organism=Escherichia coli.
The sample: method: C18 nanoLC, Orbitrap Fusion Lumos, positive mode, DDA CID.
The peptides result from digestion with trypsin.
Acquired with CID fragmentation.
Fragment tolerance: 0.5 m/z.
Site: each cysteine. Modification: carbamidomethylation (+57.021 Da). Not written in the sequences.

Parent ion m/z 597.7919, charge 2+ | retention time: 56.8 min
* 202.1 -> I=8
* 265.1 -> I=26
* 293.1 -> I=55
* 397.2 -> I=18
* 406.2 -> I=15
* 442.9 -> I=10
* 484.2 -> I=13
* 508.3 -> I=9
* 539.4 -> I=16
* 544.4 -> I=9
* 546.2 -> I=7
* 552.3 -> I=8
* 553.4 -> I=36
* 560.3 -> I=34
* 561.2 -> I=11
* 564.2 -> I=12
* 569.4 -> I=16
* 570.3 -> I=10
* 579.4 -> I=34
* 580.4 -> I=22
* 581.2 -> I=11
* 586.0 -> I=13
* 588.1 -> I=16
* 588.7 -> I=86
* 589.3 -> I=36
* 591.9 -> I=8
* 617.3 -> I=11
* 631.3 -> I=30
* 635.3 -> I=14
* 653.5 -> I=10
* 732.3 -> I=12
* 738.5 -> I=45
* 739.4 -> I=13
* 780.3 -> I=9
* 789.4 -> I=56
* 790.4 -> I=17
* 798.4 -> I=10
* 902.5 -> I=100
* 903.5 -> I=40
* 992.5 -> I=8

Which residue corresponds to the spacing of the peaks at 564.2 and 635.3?
Taking the difference yields 71.1, in agreement with alanine (A), residue mass 71.0.

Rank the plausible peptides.
YELGTAYGHIA, probability 0.99

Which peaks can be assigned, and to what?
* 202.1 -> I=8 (unknown)
* 265.1 -> I=26 (a2)
* 293.1 -> I=55 (b2)
* 397.2 -> I=18 (y4)
* 406.2 -> I=15 (b3)
* 442.9 -> I=10 (y9-H2O(2+))
* 484.2 -> I=13 (unknown)
* 508.3 -> I=9 (unknown)
* 539.4 -> I=16 (unknown)
* 544.4 -> I=9 (unknown)
* 546.2 -> I=7 (b5-H2O)
* 552.3 -> I=8 (unknown)
* 553.4 -> I=36 (b10(2+))
* 560.3 -> I=34 (y5)
* 561.2 -> I=11 (y5+i)
* 564.2 -> I=12 (b5)
* 569.4 -> I=16 (unknown)
* 570.3 -> I=10 (unknown)
* 579.4 -> I=34 (unknown)
* 580.4 -> I=22 (unknown)
* 581.2 -> I=11 (unknown)
* 586.0 -> I=13 (unknown)
* 588.1 -> I=16 (unknown)
* 588.7 -> I=86 (p-H2O(2+))
* 589.3 -> I=36 (unknown)
* 591.9 -> I=8 (unknown)
* 617.3 -> I=11 (b6-H2O)
* 631.3 -> I=30 (y6)
* 635.3 -> I=14 (b6)
* 653.5 -> I=10 (unknown)
* 732.3 -> I=12 (y7)
* 738.5 -> I=45 (unknown)
* 739.4 -> I=13 (unknown)
* 780.3 -> I=9 (b7-H2O)
* 789.4 -> I=56 (y8)
* 790.4 -> I=17 (y8+i)
* 798.4 -> I=10 (b7)
* 902.5 -> I=100 (y9)
* 903.5 -> I=40 (y9+i)
* 992.5 -> I=8 (b9)

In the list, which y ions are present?
y4, y5, y6, y7, y8 and y9.

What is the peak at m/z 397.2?
The identity of the m/z 397.2 peak is y4: the last 4 residues (GHIA), charge 1+.

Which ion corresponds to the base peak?
Peak at m/z 902.5, assigned y9: the last 9 residues (LGTAYGHIA), charge 1+.